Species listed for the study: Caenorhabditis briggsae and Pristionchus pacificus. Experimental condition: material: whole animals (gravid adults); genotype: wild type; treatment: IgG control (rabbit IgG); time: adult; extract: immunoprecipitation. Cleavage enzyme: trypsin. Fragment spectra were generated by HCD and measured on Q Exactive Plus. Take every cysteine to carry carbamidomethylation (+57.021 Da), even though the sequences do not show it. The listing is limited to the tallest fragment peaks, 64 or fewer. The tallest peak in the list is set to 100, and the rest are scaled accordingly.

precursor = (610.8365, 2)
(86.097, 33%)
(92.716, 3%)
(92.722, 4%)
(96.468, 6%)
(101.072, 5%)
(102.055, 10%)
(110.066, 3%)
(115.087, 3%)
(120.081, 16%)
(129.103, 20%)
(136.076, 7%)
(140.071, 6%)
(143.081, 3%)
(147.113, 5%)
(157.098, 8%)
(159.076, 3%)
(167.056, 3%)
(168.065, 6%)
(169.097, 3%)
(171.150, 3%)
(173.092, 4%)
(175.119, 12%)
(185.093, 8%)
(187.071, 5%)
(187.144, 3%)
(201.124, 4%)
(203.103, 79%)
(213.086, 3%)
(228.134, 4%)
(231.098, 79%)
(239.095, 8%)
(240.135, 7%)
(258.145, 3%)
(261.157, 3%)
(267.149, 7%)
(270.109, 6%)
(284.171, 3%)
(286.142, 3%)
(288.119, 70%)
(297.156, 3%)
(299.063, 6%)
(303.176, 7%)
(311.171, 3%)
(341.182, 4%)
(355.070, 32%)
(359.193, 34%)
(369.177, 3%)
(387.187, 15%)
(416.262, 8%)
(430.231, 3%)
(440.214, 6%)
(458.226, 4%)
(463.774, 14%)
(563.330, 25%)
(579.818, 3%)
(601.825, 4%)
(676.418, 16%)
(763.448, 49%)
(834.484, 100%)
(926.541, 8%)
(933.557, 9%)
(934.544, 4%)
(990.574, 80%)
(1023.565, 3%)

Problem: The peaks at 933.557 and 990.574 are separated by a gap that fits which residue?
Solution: Observed difference: 57.017. Matching residue: glycine (G). Residue mass: 57.021.

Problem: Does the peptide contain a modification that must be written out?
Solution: Nope.

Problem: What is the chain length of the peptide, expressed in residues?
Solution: Residue count: 11.

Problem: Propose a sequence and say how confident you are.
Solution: TEGVASIFLQR
Posterior probability: 99%

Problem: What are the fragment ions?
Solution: 86.097 imm L/I, 101.072 imm Q, 102.055 imm E, 120.081 imm F, 129.103 int GV-CO, 157.098 int GV, 159.076 int AS, 175.119 y1, 187.071 int EG, 201.124 int SI, 203.103 a2, 213.086 b2-H2O, 228.134 int GVA, 231.098 b2, 240.135 int VAS-H2O, 258.145 int VAS, 270.109 b3-H2O, 286.142 int EGV, 288.119 b3, 303.176 y2, 359.193 a4, 369.177 b4-H2O, 387.187 b4, 416.262 y3, 430.231 a5, 440.214 b5-H2O, 458.226 b5, 563.330 y4, 601.825 p-H2O++, 676.418 y5, 763.448 y6, 834.484 y7, 933.557 y8, 990.574 y9